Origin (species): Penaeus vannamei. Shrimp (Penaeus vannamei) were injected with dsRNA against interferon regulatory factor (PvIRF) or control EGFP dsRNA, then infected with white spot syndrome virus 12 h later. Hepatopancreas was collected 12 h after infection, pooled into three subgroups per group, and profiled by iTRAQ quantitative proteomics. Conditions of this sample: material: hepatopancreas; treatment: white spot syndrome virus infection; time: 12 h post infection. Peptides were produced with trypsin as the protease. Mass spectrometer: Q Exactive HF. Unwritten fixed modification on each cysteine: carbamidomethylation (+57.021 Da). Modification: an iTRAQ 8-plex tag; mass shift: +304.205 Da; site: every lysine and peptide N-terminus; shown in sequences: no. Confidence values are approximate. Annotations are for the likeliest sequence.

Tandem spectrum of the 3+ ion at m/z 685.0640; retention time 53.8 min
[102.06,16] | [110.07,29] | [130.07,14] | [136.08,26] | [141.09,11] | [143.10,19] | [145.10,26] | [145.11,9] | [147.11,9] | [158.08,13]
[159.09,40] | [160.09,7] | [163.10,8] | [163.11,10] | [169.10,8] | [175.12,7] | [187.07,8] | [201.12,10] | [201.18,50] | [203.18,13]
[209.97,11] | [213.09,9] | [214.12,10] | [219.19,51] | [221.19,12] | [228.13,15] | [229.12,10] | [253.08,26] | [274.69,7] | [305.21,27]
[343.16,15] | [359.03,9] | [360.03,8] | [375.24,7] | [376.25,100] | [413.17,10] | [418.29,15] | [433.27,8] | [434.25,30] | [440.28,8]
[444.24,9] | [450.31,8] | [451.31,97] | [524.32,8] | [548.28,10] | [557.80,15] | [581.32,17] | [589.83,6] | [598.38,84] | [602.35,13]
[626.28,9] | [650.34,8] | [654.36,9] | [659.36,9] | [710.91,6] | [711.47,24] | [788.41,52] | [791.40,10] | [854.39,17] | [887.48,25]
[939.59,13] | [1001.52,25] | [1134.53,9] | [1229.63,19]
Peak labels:
m/z 102.06: Imm-E
m/z 305.21: intact tag
m/z 343.16: int. EVN
m/z 376.25: b1
m/z 413.17: int. PEGE
m/z 451.31: y1
m/z 598.38: y2
m/z 602.35: b3
m/z 626.28: int. PEGEVN
m/z 659.36: b4
m/z 711.47: y3
m/z 788.41: b5
m/z 887.48: b6
m/z 939.59: y5
m/z 1001.52: b7
m/z 1229.63: b9
Candidate: APEGEVNLDLLFK
Certainty: secure
Modified residues: only the fixed ones | Elemental formula: C80[13C]14H153N21[15N]2O27 | Calculated mass: 2052.1717 Da | Cleavages seen: 11 of 12 | Protein: VAMP-associated protein (C7M84_004512, A0A423TKA1) | Protein's organism: Penaeus vannamei